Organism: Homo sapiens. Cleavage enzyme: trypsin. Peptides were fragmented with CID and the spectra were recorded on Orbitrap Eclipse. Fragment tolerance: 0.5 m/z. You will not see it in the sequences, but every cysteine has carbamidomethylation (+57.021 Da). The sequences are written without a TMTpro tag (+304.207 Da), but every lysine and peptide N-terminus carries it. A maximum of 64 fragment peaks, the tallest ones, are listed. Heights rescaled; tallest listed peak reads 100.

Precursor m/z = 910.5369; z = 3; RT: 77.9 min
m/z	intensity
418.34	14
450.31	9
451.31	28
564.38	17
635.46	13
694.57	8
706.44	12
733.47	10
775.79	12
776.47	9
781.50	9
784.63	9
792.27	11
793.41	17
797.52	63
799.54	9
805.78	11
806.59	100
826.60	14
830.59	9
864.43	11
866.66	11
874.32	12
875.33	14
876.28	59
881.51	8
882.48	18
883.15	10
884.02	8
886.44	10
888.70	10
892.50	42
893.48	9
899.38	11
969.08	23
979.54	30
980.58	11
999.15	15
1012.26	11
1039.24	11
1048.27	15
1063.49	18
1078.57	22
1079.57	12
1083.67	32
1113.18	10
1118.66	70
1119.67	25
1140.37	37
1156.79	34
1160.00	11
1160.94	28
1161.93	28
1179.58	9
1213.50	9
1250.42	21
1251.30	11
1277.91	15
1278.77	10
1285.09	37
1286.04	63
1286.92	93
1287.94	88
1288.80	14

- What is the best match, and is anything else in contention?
  ISVEMDVTKPDLSAALK
Chance of being right: 99%
Runners-up: none found

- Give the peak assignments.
  451.31 y1 +K | 564.38 y2 +L | 635.46 y3 +A | 706.44 y4 +A | 793.41 y5 +S | 1118.66 y8 +PDL | 826.60 y10^2 +TK | 876.28 y11^2 +V | 999.15 y13^2 +MD | 1113.18 y15^2 +VE | 1156.79 y16^2 +S | 418.34 b1 +I | 733.47 b4 +SVE | 864.43 b5 +M | 979.54 b6 +D | 1078.57 b7 +V | 1179.58 b8 +T | 806.59 b9^2 +K | 969.08 b12^2 +PDL | 1048.27 b14^2 +SA | 1083.67 b15^2 +A | 1140.37 b16^2 +L | 797.52 b9-H2O^2 | 1039.24 b14-H2O^2 | 776.47 y5-NH3 or y9^2 | 980.58 b6 13C | 1079.57 b7 13C | 1119.67 y8 13C

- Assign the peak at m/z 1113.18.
  You are looking at y15^2 at m/z 1113.18, which corresponds to the last 15 residues (VEMDVTKPDLSAALK), charge 2+.